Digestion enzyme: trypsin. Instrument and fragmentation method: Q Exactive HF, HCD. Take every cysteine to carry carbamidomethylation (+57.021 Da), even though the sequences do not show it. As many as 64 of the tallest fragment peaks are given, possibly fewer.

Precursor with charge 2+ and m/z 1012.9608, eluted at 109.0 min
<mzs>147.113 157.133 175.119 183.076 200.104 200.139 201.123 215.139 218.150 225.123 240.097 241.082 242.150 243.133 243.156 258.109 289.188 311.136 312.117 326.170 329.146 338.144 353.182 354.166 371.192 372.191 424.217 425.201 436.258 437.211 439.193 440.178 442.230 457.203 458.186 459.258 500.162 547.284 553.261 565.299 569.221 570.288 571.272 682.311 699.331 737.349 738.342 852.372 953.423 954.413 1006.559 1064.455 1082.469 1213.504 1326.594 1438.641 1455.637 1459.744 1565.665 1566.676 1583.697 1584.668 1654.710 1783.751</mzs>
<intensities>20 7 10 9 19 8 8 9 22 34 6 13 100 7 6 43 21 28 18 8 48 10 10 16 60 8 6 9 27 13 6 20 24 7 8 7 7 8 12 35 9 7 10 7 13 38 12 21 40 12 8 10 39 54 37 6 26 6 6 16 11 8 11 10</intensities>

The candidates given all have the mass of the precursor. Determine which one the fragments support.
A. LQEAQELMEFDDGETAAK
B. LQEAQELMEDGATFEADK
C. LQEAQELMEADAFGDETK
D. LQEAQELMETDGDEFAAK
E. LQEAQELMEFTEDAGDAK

D
The b and y ion matches total 16 for A, 14 for B, 14 for C, 19 for D and 15 for E.

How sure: 99%
Peak labels: 242.150 [b2], 371.192 [b3], 1213.504 [y11], 329.146 [internal QEA], 258.109 [internal QE], 953.423 [y9], 1082.469 [y10], 737.349 [y7], 1326.594 [y12], 565.299 [y5], 225.123 [b2-NH3], 311.136 [internal QEA-H2O], 436.258 [y4], 1455.637 [y13], 442.230 [b4], 218.150 [y2], 852.372 [y8], 289.188 [y3], 147.113 [y1], 200.104 [internal AQ], 354.166 [b3-NH3], 1566.676 [y14-NH3], 699.331 [b6], 553.261 [b5-NH3], 1654.710 [y15], 1583.697 [y14], 1064.455 [y10-H2O], 353.182 [b3-H2O], 425.201 [b4-NH3], 215.139 [internal EL-CO], 458.186 [internal EAQE], 200.139 [y2-H2O], 547.284 [y5-H2O], 201.123 [y2-NH3], 243.133 [internal EL], 570.288 [b5], 682.311 [b6-NH3], 457.203 [internal QEAQ], 1565.665 [y14-H2O], 240.097 [internal QE-H2O], 424.217 [b4-H2O]